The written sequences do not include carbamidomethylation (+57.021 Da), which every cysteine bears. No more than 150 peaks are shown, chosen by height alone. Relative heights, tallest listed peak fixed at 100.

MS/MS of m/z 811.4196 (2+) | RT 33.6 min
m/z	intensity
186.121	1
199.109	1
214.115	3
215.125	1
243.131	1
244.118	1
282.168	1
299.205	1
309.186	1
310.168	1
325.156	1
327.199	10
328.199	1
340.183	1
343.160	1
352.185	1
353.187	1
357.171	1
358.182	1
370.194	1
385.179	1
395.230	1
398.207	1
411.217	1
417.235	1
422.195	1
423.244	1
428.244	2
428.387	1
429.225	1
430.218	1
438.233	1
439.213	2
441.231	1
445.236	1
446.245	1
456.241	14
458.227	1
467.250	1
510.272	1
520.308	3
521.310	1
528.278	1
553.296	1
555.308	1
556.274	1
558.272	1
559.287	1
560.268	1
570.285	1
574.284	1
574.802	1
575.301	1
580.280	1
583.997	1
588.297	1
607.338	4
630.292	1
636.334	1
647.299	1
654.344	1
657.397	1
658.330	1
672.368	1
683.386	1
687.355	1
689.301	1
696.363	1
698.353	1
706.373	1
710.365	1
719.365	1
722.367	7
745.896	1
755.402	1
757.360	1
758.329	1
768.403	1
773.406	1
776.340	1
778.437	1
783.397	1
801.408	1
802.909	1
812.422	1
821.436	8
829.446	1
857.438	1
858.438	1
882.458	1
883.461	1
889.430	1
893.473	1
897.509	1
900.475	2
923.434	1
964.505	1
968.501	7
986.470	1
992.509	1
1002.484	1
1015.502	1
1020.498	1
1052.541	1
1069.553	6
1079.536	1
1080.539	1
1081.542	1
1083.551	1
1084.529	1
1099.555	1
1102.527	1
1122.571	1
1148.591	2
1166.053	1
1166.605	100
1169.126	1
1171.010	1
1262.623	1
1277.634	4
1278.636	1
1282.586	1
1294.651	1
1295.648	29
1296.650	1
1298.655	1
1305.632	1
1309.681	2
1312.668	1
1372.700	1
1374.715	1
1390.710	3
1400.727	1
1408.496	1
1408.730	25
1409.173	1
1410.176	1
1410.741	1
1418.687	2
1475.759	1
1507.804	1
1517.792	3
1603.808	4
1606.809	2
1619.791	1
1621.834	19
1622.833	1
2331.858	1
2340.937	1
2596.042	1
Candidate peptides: {"NVIEPTFVDSPLYK": "99%"}
Formula: C76H116N16O23
Calculated mass: 1620.8399 Da
Precursor mass error: -9.4 ppm
Intensity explained: 87%
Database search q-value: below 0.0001
From protein: Malate dehydrogenase (PDIGIT_LOCUS4248, A0A9W4UA77)
Protein positions: 269-282
Annotation: 310.168 is y(2)+; 520.308 is y(4)+; 607.338 is y(5)+; 722.367 is y(6)+; 821.436 is y(7)+; 411.217 is y(7)++; 968.501 is y(8)+; 1069.553 is y(9)+; 1166.605 is y(10)+; 1295.648 is y(11)+; 1408.730 is y(12)+; 1507.804 is y(13)+; 214.115 is b(2)+; 327.199 is b(3)+; 456.241 is b(4)+; 553.296 is b(5)+; 654.344 is b(6)+; 801.408 is b(7)+; 900.475 is b(8)+; 1015.502 is b(9)+; 1102.527 is b(10)+; 1312.668 is b(12)+; 1475.759 is b(13)+; 1052.541 is y(9)-NH3+; 1148.591 is y(10)-H2O+; 574.802 is y(10)-H2O++; 575.301 is y(10)-NH3++; 1277.634 is y(11)-H2O+; 1390.710 is y(12)-H2O+; 696.363 is y(12)-NH3++; 745.896 is y(13)-NH3++; 309.186 is b(3)-H2O+; 438.233 is b(4)-H2O+; 439.213 is b(4)-NH3+; 636.334 is b(6)-H2O+; 783.397 is b(7)-H2O+; 882.458 is b(8)-H2O+; 1084.529 is b(10)-H2O+; 1294.651 is b(12)-H2O+; 186.121 is a(2)+; 299.205 is a(3)+; 428.244 is a(4)+; 802.909 is prec-NH3++; 1621.834 is prec+; 243.131 is int. IE; 340.183 is int. IEP; 441.231 is int. IEPT; 560.268 is int. PTFVD; 647.299 is int. PTFVDS; 328.199 is b(3)+ 13C; 521.310 is y(4)+ 13C; 883.461 is b(8)-H2O+ 13C; 1278.636 is y(11)-H2O+ 13C; 1296.650 is y(11)+ 13C; 1622.833 is prec+ 13C

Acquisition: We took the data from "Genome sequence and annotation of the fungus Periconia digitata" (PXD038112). The sample is from Periconia digitata. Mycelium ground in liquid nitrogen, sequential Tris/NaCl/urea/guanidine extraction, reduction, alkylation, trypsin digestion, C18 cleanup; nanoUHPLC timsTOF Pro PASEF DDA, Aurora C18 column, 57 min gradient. Sample details: strain: Y3 (CNCM I-4278); material: mycelium. Digestion: trypsin. The mass spectrometer used for acquisition was timsTOF Pro.